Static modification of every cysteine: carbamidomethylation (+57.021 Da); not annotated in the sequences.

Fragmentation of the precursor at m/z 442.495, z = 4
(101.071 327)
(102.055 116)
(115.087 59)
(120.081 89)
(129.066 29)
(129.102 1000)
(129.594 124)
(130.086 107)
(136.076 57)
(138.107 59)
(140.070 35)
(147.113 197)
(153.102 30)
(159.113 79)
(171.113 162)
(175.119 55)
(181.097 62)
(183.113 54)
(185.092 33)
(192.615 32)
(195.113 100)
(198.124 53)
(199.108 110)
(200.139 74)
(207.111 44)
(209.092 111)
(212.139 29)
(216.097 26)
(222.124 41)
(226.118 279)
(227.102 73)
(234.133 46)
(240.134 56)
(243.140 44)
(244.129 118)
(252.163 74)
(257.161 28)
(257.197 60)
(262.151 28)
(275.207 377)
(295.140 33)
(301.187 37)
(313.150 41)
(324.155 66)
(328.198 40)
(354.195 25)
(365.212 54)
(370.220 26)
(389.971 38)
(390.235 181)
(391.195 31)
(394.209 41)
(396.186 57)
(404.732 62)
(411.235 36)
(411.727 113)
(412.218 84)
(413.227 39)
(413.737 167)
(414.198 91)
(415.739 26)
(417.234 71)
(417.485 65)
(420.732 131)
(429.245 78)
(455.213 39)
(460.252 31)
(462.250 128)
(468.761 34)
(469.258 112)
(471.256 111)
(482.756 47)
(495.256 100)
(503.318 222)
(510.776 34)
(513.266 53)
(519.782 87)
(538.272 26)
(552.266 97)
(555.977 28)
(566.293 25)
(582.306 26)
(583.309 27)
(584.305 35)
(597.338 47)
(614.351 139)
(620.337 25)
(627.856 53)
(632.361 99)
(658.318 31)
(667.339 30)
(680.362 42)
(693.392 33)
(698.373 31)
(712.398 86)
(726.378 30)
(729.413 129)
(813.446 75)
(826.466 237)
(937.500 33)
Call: TPQSVTAKQPPEIDKK
Confidence in the match: 99%
Chemical formula: C77H131N21O26
Share of listed intensity explained: 78%
From protein: Protein LYRIC (MTDH, Q86UE4)
Protein's organism: Homo sapiens
Neutral mass: 1765.951 Da
Order taken from the database: Q3-S4, T6-K8
Interpreted peaks:
101.071 → imm. Q
102.055 → imm. E
129.102 → y1-H2O
129.594 → y2-NH3++
130.086 → y1-NH3
138.107 → y2++
147.113 → y1
171.113 → a2
181.097 → b2-H2O
195.113 → internal PP
198.124 → internal PQ-CO
199.108 → b2
200.139 → internal AK
209.092 → internal PE-H2O
216.097 → internal QS
226.118 → internal PQ
227.102 → internal PE
244.129 → internal DK
252.163 → y4++
257.161 → internal KQ
257.197 → y2-H2O
275.207 → y2
295.140 → internal PQS-H2O
301.187 → internal TAK
313.150 → internal PQS
324.155 → internal PPE
328.198 → internal AKQ
365.212 → y6++
390.235 → y3
396.186 → b4-H2O
404.732 → y7-H2O++
412.218 → internal PQSV
413.737 → y7++
414.198 → b4
417.234 → y15++++
417.485 → y15++++ 13C
429.245 → internal TAKQ
455.213 → internal PEID
462.250 → b9-H2O++
468.761 → y8-H2O++
471.256 → b9++
495.256 → b5-H2O
503.318 → y4
510.776 → b10-H2O++
513.266 → b5
519.782 → b10++
552.266 → internal PPEID
555.977 → y15+++
583.309 → internal PEIDK
584.305 → internal PQSVTA
614.351 → y5-H2O
627.856 → y11++
632.361 → y5
667.339 → b7-H2O
680.362 → b13-H2O++
729.413 → y6
813.446 → b8
826.466 → y7
937.500 → y8-NH3

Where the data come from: Source species: Homo sapiens. The sample: method: strong cation exchange fractionation; extract: strong cation exchange peptide fraction; fraction: SCX fraction 5. Digestion: trypsin. The technique used to fragment the peptides was HCD.